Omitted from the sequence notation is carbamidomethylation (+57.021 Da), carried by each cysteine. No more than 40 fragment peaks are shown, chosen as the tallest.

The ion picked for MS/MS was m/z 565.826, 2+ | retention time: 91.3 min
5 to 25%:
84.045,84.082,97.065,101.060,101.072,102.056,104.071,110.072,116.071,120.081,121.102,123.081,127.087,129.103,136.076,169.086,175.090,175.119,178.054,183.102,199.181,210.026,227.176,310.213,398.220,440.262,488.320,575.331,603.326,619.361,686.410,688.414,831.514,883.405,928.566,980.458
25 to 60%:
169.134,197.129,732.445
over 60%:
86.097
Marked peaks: y1+ 175.119, y4+ 488.320, y5+ 619.361, y6+ 732.445, y7+ 831.514, y8+ 928.566, a2+ 175.090, int(PVI) 310.213, immonium L/I 86.097
Rank 1: AMPVIMLVTR, secure
Modifications: none; Chemical formula: C50H91N13O12S2; Calculated mass: 1129.6352 Da; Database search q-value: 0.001; Neutral mass: 1129.637 Da

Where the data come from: Sample conditions: organism: Montipora capitata; material: coral tissue and skeletal matrix. Proteins were digested with trypsin. The instrument in this experiment was Q Exactive; ions were fragmented by HCD.